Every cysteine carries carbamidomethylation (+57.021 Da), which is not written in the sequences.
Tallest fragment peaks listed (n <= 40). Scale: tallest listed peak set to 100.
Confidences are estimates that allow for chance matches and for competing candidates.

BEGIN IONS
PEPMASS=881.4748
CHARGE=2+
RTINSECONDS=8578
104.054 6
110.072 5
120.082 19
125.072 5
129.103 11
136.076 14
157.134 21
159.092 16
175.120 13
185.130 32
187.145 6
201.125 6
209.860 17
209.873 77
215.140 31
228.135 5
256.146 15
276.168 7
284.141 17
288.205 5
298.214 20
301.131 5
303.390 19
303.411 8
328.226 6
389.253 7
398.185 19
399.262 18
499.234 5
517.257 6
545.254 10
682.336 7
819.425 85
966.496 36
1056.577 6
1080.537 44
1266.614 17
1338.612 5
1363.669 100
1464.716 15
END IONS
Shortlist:
1. ALITPWNFPMAMITR, 90%
Mods: none | Monoisotopic mass: 1760.9106 Da | Species: Drosophila melanogaster | Observed mass: 1760.935 Da | Cleavage: one end was not made by the enzyme
Fragment annotation:
- 104.054: immonium M
- 120.082: immonium F
- 157.134: a2
- 159.092: immonium W
- 175.120: y1
- 185.130: b2
- 187.145: IT-CO internal
- 215.140: IT internal
- 256.146: PW-CO internal
- 276.168: y2
- 284.141: PW internal
- 298.214: b3
- 301.131: WN internal
- 328.226: LIT internal
- 389.253: y3
- 398.185: PWN internal
- 399.262: b4
- 499.234: TPWN internal
- 545.254: PWNF internal
- 682.336: y11++
- 819.425: y7
- 966.496: y8
- 1080.537: y9
- 1266.614: y10
- 1363.669: y11
- 1464.716: y12

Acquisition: The sample material stems from Drosophila melanogaster. The digesting enzyme was trypsin. Acquired with HCD fragmentation.